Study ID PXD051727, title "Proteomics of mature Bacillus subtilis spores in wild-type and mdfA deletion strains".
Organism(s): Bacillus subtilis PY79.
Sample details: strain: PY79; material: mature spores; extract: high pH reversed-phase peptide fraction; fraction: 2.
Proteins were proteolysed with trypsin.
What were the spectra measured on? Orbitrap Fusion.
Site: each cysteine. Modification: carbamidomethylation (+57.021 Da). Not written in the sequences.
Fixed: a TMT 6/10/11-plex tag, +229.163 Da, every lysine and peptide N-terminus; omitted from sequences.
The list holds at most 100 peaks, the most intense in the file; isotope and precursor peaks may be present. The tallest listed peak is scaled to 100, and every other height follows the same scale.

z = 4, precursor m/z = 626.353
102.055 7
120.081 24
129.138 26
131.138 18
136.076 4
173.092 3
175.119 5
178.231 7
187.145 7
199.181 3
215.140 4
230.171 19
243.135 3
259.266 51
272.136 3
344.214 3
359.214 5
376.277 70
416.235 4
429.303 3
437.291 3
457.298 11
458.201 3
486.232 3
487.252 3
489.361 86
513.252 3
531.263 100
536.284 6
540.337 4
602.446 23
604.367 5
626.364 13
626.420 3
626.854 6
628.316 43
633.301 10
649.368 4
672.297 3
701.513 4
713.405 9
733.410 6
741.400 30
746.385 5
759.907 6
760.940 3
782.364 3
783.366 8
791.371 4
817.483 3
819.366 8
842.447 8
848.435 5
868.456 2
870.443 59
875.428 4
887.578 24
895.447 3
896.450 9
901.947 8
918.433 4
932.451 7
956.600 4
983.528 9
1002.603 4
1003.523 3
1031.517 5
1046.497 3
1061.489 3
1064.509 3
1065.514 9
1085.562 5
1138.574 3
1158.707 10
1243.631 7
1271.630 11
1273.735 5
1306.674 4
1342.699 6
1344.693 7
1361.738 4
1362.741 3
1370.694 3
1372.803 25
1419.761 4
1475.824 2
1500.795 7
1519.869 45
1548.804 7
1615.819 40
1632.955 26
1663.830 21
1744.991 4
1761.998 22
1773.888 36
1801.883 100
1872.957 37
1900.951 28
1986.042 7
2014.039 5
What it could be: {"EGDPLEIFVDRDGEVILK": 0.99}
Modified residues: only the fixed ones | Monoisotopic mass: 2501.3783 Da | Matched intensity: 73%
Annotation: 1801.883: b(14) | 531.263: b(3) | 489.361: y(2) | 376.277: y(1) | 870.443: b(6) | 1519.869: y(11) | 628.316: b(4) | 1615.819: b(12) | 1872.957: a(15) | 1773.888: a(14) | 741.400: b(5) | 1900.951: b(15) | 1632.955: y(12) | 129.138: reporter | 1372.803: y(10) | 887.578: y(6) | 120.081: imm F | 602.446: y(3) | 1761.998: y(13) | 230.171: tag ion | 131.138: reporter | 1158.707: y(8) | 983.528: b(7) | 713.405: a(5) | 842.447: a(6) | 1986.042: a(16) | 102.055: imm E | 1344.693: b(10) | 1500.795: b(11) | 1273.735: y(9) | 359.214: b(1) | 2014.039: b(16) | 215.140: internal-LE-CO | 416.235: b(2) | 701.513: y(4) | 1002.603: y(7) | 272.136: internal-DR | 513.252: b(3)-H2O | 486.232: internal-VDRD | 458.201: internal-RDGE | 243.135: internal-LE